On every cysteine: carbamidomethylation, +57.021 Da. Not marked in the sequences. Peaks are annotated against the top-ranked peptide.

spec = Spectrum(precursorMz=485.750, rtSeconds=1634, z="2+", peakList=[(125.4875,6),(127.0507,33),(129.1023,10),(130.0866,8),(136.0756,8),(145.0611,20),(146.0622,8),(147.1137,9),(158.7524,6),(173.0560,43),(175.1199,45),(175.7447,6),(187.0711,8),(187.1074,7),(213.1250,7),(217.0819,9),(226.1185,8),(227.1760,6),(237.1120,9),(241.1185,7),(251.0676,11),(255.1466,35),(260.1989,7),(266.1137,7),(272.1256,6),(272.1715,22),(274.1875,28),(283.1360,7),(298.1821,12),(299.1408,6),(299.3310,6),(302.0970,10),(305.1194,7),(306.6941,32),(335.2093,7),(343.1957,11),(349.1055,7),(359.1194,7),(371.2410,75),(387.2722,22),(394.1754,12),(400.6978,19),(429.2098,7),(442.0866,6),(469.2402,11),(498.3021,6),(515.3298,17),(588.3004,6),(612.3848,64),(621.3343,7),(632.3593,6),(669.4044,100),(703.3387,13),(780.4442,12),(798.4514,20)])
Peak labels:
- 175.1199: y1+
- 274.1875: y2+
- 387.2722: y3+
- 515.3298: y4+
- 612.3848: y5+
- 306.6941: y5++
- 669.4044: y6+
- 335.2093: y6++
- 798.4514: y7+
- 173.0560: b2+
- 302.0970: b3+
- 359.1194: b4+
- 498.3021: y4-NH3+
- 298.1821: y5-NH3++
- 780.4442: y7-H2O+
- 145.0611: a2+
- 187.0711: EG internal
- 226.1185: PQ internal
Possible identities:
  GDEGPQIVR | very high, 99%
Modifications: none | Formula: C40H67N13O15 | Calculated mass: 969.4880 Da | Bonds covered: 7 of 8 | Residues the ladder does not order: G1-D2

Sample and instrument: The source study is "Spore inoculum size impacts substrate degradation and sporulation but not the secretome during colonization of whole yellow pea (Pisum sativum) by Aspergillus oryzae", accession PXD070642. The study's record names Lathyrus oleraceus and Aspergillus oryzae RIB40. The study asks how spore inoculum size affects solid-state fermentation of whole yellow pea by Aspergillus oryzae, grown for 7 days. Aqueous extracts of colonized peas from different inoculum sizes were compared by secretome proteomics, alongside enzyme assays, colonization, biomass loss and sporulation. Protease: trypsin. Instrument: Orbitrap Exploris 480.